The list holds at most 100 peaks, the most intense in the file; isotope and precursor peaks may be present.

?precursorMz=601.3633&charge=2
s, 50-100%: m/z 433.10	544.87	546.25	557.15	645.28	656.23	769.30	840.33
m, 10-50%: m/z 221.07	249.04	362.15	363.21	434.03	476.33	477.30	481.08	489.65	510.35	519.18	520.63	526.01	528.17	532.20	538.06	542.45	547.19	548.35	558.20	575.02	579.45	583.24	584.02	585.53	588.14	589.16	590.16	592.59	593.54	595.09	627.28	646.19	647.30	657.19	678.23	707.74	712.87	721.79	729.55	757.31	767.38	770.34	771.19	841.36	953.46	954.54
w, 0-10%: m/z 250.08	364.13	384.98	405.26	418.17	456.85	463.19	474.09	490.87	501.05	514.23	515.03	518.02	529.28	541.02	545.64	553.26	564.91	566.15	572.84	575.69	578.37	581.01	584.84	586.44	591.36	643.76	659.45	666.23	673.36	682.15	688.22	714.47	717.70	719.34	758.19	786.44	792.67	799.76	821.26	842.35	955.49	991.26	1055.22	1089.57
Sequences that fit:
- TFLAIVPDVVK	0.99
Theoretical neutral mass: 1200.7118 Da | Precursor error: +0.2 ppm | Matched intensity: 53% | Backbone bonds with an ion: 5 of 10 | Stretches of unproven order: T1-F2, P7-K11
Interpreted peaks: [(557.15, "y5"), (656.23, "y6"), (769.30, "y7"), (840.33, "y8"), (953.46, "y9"), (477.30, "y9++"), (249.04, "b2"), (362.15, "b3"), (433.10, "b4"), (546.25, "b5"), (645.28, "b6"), (528.17, "b5-H2O"), (627.28, "b6-H2O"), (221.07, "a2"), (592.59, "precursor-H2O++"), (434.03, "b4 13C"), (529.28, "b5-H2O 13C"), (547.19, "b5 13C"), (558.20, "y5 13C"), (646.19, "b6 13C"), (657.19, "y6 13C"), (770.34, "y7 13C"), (841.36, "y8 13C"), (954.54, "y9 13C")]

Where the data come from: Proteins were subjected to digestion with trypsin. The technique used to fragment the peptides was CID. Fragment tolerance: 0.5 m/z.